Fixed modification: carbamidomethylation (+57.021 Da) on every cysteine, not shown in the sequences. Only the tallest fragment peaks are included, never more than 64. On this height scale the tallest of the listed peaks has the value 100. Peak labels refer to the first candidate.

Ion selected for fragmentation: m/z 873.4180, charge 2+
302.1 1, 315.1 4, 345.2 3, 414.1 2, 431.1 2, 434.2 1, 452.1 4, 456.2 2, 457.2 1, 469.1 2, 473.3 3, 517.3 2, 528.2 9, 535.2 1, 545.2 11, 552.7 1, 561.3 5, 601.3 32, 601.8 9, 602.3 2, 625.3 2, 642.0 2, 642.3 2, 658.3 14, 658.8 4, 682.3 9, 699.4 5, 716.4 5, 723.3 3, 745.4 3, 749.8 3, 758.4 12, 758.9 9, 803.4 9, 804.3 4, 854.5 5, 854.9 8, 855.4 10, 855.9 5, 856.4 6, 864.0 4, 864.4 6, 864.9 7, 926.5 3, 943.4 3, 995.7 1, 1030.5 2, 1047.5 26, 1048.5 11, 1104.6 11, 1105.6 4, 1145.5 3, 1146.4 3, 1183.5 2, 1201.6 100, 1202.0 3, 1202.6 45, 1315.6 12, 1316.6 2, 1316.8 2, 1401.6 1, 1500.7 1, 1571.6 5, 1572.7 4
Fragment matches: {"302.1": "b3", "345.2": "y3", "431.1": "b4", "456.2": "y4-NH3", "473.3": "y4", "528.2": "b5-NH3", "545.2": "b5", "601.3": "y5", "601.8": "y11++", "625.3": "b6-NH3", "642.3": "b6", "658.3": "y12++", "682.3": "b7-NH3", "716.4": "y6", "758.4": "y14++", "803.4": "y7", "804.3": "y7 iso1", "864.4": "precursor-H2O++", "926.5": "b9-NH3", "943.4": "b9", "1047.5": "y9", "1048.5": "y9 iso1", "1104.6": "y10", "1105.6": "y10 iso1", "1145.5": "b11", "1146.4": "b11 iso1", "1183.5": "y11-H2O", "1201.6": "y11", "1315.6": "y12", "1316.6": "y12 iso1", "1401.6": "b13", "1500.7": "b14", "1571.6": "b15", "1572.7": "b15 iso1"}
Candidate peptides: {"VMAENPGPFSDQQVAR": 0.99}
Modified residues: none | Formula: C74H116N22O25S | Mass error: +0.7 ppm | Explained intensity: 69% | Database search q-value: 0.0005 | Neutral mass: 1744.821 Da | Residues the ladder does not order: V1-M2, P8-F9

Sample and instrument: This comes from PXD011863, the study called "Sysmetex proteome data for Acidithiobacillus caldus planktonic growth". Sample source (organism): Acidithiobacillus caldus. Experimental condition: material: planktonic cells. Protease used: trypsin. Instrument: LTQ Orbitrap Elite. Fragment masses are of low resolution, good to about 0.5 m/z.